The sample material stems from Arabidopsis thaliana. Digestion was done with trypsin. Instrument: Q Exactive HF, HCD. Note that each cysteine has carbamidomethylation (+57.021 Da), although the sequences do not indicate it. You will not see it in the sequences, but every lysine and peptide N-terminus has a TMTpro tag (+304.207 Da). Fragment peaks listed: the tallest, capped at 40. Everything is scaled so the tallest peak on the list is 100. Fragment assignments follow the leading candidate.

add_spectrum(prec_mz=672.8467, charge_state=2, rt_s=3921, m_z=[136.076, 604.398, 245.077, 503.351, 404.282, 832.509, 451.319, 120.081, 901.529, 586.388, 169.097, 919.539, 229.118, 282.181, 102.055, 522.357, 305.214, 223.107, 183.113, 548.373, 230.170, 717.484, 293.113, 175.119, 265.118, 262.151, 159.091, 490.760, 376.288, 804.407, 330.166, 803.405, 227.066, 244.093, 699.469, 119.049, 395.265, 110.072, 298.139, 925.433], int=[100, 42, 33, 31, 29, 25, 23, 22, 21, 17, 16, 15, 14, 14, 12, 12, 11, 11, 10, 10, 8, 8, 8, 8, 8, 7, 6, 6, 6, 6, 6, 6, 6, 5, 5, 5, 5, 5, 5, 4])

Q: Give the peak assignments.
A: 136.076 is immonium Y, 604.398 is b3, 245.077 is y2-H2O, 503.351 is b2, 404.282 is b1, 832.509 is b5, 901.529 is b6-H2O, 586.388 is b3-H2O, 919.539 is b6, 229.118 is ID internal, 102.055 is immonium E, 305.214 is intact tag, 717.484 is b4, 293.113 is YE internal, 265.118 is YE-CO internal, 376.288 is a1, 330.166 is TID internal, 699.469 is b4-H2O

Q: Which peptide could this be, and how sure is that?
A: {"VVTIDSYED": "near certain"}